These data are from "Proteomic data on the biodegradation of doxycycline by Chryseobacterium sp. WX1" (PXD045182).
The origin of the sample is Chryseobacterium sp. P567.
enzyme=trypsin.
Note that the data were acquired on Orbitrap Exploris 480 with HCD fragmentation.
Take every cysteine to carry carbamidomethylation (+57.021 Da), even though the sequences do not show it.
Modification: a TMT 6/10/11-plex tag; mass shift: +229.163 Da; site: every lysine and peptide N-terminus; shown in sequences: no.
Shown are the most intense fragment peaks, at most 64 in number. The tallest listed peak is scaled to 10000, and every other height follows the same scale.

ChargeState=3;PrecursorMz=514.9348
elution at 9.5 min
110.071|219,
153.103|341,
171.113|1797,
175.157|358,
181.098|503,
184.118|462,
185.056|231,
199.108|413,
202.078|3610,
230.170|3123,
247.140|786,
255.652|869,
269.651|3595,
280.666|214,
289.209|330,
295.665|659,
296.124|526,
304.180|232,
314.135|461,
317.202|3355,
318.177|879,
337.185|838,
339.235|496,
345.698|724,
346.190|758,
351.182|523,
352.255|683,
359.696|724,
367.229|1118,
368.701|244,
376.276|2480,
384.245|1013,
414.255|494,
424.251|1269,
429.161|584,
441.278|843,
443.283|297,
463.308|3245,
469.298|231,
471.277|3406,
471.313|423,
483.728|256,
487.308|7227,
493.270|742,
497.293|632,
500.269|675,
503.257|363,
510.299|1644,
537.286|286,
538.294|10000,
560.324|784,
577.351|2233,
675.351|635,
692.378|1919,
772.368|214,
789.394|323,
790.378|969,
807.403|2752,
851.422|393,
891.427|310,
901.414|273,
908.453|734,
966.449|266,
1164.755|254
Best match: HGNPTDDNSK
Estimated probability: 0.99
Elemental formula: C58[13C]8H105N17[15N]2O23
Error: -0.9 ppm
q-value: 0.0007
Protein: M23ase beta-sheet core domain-containing protein (EU348_16550, A0A411DQR3)
Position in protein: 520-529
Precursor neutral mass: 1541.783 Da
Peak annotations:
110.071|219 [Imm-H],
153.103|341 [n/a],
171.113|1797 [PT-CO internal],
175.157|358 [n/a],
181.098|503 [PT-H2O internal],
184.118|462 [b1++],
185.056|231 [n/a],
199.108|413 [PT internal],
202.078|3610 [n/a],
230.170|3123 [cleaved tag],
247.140|786 [n/a],
255.652|869 [n/a],
269.651|3595 [b3++],
280.666|214 [y3-NH3++],
289.209|330 [n/a],
295.665|659 [n/a],
296.124|526 [PTD-H2O internal],
304.180|232 [n/a],
314.135|461 [PTD internal],
317.202|3355 [n/a],
318.177|879 [b4++],
337.185|838 [n/a],
339.235|496 [a1],
345.698|724 [n/a],
346.190|758 [n/a],
351.182|523 [n/a],
352.255|683 [n/a],
359.696|724 [b5-H2O++],
367.229|1118 [b1],
368.701|244 [b5++],
376.276|2480 [y1],
384.245|1013 [n/a],
414.255|494 [n/a],
424.251|1269 [b2],
429.161|584 [PTDD internal],
441.278|843 [n/a],
443.283|297 [n/a],
463.308|3245 [y2],
469.298|231 [n/a],
471.277|3406 [n/a],
471.313|423 [n/a],
483.728|256 [b7++],
487.308|7227 [n/a],
493.270|742 [n/a],
497.293|632 [n/a],
500.269|675 [n/a],
503.257|363 [y7++],
510.299|1644 [a3],
537.286|286 [n/a],
538.294|10000 [b3],
560.324|784 [y3-NH3],
577.351|2233 [y3],
675.351|635 [y4-NH3],
692.378|1919 [y4],
772.368|214 [n/a],
789.394|323 [y5-H2O],
790.378|969 [y5-NH3],
807.403|2752 [y5],
851.422|393 [b6],
891.427|310 [y6-NH3],
901.414|273 [n/a],
908.453|734 [y6],
966.449|266 [b7],
1164.755|254 [n/a]